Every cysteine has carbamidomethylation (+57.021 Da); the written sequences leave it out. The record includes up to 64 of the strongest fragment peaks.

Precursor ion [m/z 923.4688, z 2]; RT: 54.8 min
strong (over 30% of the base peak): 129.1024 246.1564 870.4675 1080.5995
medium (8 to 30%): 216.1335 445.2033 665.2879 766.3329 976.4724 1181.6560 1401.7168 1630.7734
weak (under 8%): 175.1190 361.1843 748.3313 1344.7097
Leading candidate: SKGGDGYTPIGPELIDAR
Match confidence: very high, 99%
Elemental formula: C80H128N22O28; Mass error: -2.1 ppm; Cleavages seen: 9 of 17; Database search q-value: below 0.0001; Order taken from the database: S1-K2, G3-D5, P9-I10, G11-I15
Peak identities: 175.1190 [y1] | 216.1335 [b2] | 246.1564 [y2] | 361.1843 [y3] | 445.2033 [b5] | 665.2879 [b7] | 748.3313 [b8-H2O] | 766.3329 [b8] | 870.4675 [y8] | 976.4724 [b10] | 1080.5995 [y10] | 1181.6560 [y11] | 1344.7097 [y12] | 1401.7168 [y13]

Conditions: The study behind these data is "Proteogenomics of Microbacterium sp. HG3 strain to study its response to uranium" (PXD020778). The biological source of the sample is Microbacterium sp. Conditions of this sample: strain: HG3. Protein digestion was performed with trypsin. Instrument = Q Exactive HF.